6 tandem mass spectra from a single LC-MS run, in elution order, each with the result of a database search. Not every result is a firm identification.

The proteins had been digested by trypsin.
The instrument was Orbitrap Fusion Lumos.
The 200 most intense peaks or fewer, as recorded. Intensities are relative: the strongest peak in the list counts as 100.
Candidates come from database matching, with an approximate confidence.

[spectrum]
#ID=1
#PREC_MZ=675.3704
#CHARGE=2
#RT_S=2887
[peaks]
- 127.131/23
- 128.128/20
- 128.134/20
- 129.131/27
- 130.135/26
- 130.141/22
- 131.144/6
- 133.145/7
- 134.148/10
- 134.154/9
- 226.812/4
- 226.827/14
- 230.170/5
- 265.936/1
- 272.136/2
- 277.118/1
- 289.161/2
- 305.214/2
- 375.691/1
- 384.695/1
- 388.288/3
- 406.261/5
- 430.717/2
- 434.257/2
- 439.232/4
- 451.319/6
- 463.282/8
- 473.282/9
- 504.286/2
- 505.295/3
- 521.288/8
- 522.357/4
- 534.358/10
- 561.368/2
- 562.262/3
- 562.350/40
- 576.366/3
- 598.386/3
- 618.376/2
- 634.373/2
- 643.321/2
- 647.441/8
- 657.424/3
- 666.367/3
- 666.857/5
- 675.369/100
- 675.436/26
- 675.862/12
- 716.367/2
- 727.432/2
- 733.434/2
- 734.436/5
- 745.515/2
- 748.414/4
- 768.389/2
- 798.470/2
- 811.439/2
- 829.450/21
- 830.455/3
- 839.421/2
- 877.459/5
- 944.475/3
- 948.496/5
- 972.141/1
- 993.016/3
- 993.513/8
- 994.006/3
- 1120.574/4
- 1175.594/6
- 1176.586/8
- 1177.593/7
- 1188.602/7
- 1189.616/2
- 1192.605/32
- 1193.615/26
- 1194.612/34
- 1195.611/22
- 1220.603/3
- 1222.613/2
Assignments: 716.367 -> y6, 829.450 -> y7 +L, 434.257 -> b1 +[+304.2071]-E, 521.288 -> b2 +S, 634.373 -> b3 +L, 748.414 -> b4 +N, 811.439 -> y7-H2O, 406.261 -> a1, 666.367 -> precursor-H2O^2, 666.857 -> precursor-NH3^2, 675.369 -> precursor^2, 305.214 -> whole tag, 127.131 -> reporter, 128.128 -> reporter, 128.134 -> reporter, 129.131 -> reporter, 130.135 -> reporter, 130.141 -> reporter, 131.144 -> reporter, 133.145 -> reporter, 134.148 -> reporter, 134.154 -> reporter, 830.455 -> y7 isotope
Top hit: [+304.2071]-ESLNNDVVR, unlikely

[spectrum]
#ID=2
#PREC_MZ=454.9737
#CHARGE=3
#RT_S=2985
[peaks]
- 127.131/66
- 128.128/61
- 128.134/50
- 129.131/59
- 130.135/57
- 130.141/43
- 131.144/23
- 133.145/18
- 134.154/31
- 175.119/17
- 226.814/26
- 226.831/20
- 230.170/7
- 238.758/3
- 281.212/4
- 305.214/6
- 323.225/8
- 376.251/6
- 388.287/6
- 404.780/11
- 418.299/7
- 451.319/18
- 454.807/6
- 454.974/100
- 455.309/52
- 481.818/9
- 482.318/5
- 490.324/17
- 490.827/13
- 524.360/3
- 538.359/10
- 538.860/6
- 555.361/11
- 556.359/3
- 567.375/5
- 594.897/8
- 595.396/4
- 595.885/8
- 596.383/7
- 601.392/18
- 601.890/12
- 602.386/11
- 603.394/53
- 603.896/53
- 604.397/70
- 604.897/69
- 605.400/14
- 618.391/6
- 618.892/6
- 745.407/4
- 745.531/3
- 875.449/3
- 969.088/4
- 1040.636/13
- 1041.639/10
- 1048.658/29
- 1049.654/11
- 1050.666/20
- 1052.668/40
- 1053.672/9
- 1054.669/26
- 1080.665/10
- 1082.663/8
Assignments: 175.119 -> y1 +R, 555.361 -> y5, 376.251 -> b1 +[+304.2071]-A, 404.780 -> b2^2 +K[+304.2071], 481.818 -> b4^2 +PG, 538.359 -> b5^2 +L, 594.897 -> b6^2 +L, 454.974 -> precursor^3, 305.214 -> whole tag, 127.131 -> reporter, 128.128 -> reporter, 128.134 -> reporter, 129.131 -> reporter, 130.135 -> reporter, 130.141 -> reporter, 131.144 -> reporter, 133.145 -> reporter, 134.154 -> reporter, 455.309 -> precursor^3 isotope, 482.318 -> b4^2 isotope, 538.860 -> b5^2 isotope, 556.359 -> y5 isotope, 595.396 -> b6^2 isotope
Top hit: [+304.2071]-AK[+304.2071]PGLLR, likely

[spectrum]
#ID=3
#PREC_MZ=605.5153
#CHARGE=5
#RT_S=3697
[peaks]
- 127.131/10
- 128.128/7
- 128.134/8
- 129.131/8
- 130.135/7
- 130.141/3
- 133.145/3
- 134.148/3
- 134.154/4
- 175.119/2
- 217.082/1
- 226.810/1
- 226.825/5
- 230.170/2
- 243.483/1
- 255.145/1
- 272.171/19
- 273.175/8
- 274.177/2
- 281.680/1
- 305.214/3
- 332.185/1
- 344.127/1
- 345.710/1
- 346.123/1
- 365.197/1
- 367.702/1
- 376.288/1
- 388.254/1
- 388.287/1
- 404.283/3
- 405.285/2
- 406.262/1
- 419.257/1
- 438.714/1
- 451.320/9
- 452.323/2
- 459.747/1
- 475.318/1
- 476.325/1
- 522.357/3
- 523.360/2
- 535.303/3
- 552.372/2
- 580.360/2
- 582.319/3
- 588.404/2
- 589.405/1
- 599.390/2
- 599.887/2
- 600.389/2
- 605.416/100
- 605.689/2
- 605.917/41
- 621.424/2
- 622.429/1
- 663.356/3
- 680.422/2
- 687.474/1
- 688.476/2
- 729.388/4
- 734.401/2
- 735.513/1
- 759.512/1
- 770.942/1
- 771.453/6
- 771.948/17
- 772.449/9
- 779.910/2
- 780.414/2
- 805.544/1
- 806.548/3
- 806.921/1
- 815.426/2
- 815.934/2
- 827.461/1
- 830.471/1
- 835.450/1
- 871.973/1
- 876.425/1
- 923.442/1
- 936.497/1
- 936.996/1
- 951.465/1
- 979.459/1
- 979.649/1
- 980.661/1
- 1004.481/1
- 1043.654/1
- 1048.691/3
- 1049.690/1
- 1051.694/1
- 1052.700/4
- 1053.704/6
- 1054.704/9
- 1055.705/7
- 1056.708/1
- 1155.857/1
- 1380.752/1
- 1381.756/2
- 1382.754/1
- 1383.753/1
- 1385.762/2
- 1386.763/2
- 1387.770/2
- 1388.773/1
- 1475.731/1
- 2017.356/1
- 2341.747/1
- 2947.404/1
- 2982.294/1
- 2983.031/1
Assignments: 451.320 -> y1 +K[+304.2071], 580.360 -> y2 +E, 779.910 -> y10^2, 815.426 -> y11^2 +A, 871.973 -> y12^2 +L, 406.262 -> b1 +[+304.2071]-T, 535.303 -> b2 +E, 663.356 -> b3 +Q, 734.401 -> b4 +A, 835.450 -> b5 +T, 936.497 -> b6 +T, 281.680 -> y2-H2O^2, 345.710 -> y3-H2O^2, 806.921 -> y11-NH3^2, 305.214 -> whole tag, 127.131 -> reporter, 128.128 -> reporter, 128.134 -> reporter, 129.131 -> reporter, 130.135 -> reporter, 130.141 -> reporter, 133.145 -> reporter, 134.148 -> reporter, 134.154 -> reporter, 452.323 -> y1 isotope, 780.414 -> y10^2 isotope, 815.934 -> y11^2 isotope
Top hit: [+304.2071]-TEQATTTDELAFTRPYGEQEK[+304.2071], confident
Molecular formula: C119[13C]14H209N29[15N]4O46 | Calculated monoisotopic mass: 3022.5381 Da

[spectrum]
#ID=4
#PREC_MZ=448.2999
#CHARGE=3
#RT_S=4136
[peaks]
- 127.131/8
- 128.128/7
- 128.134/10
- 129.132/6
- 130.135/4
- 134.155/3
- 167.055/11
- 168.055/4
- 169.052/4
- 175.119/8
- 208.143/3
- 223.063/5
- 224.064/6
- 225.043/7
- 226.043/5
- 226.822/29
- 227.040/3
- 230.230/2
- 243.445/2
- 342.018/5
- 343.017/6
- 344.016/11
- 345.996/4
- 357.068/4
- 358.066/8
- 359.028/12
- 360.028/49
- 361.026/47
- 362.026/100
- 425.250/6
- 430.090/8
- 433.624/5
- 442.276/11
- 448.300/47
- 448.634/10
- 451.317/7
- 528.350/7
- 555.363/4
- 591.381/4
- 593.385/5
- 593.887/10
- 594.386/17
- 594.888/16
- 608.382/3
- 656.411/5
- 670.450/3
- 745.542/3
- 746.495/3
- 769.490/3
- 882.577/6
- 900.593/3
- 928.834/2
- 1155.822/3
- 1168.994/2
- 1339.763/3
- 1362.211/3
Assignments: 175.119 -> y1 +R, 442.276 -> y4 +PGL, 555.363 -> y5 +I, 656.411 -> y6 +T, 769.490 -> y7 +L, 882.577 -> y8 +I, 451.317 -> b5^2, 528.350 -> b7^2 +PG, 425.250 -> y4-NH3, 670.450 -> b3-NH3, 448.300 -> precursor^3, 127.131 -> reporter, 128.128 -> reporter, 128.134 -> reporter, 129.132 -> reporter, 130.135 -> reporter, 134.155 -> reporter, 448.634 -> precursor^3 isotope
Top hit: [+304.2071]-RILTIPGLR, possible / [+304.2071]-RILTLPGLR, possible
Mass alone cannot separate the I and L versions.

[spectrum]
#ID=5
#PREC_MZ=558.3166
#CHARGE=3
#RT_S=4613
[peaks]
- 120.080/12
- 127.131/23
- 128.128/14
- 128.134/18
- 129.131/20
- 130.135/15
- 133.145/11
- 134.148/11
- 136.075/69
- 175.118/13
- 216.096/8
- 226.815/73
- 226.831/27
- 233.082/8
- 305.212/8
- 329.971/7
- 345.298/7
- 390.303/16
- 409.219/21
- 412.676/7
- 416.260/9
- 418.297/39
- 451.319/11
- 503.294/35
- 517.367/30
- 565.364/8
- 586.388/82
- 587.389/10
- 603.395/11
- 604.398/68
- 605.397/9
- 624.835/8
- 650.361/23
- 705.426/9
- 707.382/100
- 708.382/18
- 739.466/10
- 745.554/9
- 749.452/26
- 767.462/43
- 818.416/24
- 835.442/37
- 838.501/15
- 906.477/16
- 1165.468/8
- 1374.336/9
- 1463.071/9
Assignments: 175.118 -> y1 +R, 416.260 -> y3 +QL, 503.294 -> y4 +S, 650.361 -> y5 +F, 707.382 -> y6 +G, 835.442 -> y7 +Q, 906.477 -> y8 +A, 418.297 -> b1 +[+304.2071]-I, 517.367 -> b2 +V, 604.398 -> b3 +S, 767.462 -> b4 +Y, 838.501 -> b5 +A, 818.416 -> y7-NH3, 409.219 -> y7-H2O^2, 586.388 -> b3-H2O, 749.452 -> b4-H2O, 390.303 -> a1, 739.466 -> a4, 216.096 -> int. SQ, 120.080 -> imm. F, 136.075 -> imm. Y, 305.212 -> whole tag, 127.131 -> reporter, 128.128 -> reporter, 128.134 -> reporter, 129.131 -> reporter, 130.135 -> reporter, 133.145 -> reporter, 134.148 -> reporter, 587.389 -> b3-H2O isotope, 605.397 -> b3 isotope, 708.382 -> y6 isotope
Top hit: [+304.2071]-IVSYAQGFSQLR, confident
Molecular formula: C70[13C]7H122N18[15N]2O21 | Calculated monoisotopic mass: 1671.9269 Da

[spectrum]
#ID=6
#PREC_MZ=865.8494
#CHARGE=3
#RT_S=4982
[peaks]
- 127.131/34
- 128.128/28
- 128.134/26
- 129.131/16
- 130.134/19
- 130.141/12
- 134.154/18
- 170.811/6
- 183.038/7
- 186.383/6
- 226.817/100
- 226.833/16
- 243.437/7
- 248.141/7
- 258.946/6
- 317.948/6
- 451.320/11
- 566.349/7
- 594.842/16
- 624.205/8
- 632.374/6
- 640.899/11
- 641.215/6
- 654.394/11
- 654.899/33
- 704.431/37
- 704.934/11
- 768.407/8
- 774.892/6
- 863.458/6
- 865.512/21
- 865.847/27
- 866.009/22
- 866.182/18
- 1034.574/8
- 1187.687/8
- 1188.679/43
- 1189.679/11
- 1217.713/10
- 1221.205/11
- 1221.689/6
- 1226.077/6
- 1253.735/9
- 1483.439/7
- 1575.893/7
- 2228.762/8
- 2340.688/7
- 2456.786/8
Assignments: 451.320 -> y1 +K[+304.2071], 566.349 -> y2 +D, 768.407 -> y4 +SD, 1188.679 -> y8, 594.842 -> y8^2, 632.374 -> b4, 654.899 -> b7^2 +PFK[+304.2071], 704.431 -> b8^2 +V, 865.847 -> precursor^3, 127.131 -> reporter, 128.128 -> reporter, 128.134 -> reporter, 129.131 -> reporter, 130.134 -> reporter, 130.141 -> reporter, 134.154 -> reporter, 704.934 -> b8^2 isotope, 866.182 -> precursor^3 isotope, 1189.679 -> y8 isotope
Top hit: [+304.2071]-GNVGPFK[+304.2071]VPPLLSDDK[+304.2071], probable
Molecular formula: C101[13C]21H198N22[15N]6O32 | Calculated monoisotopic mass: 2594.5254 Da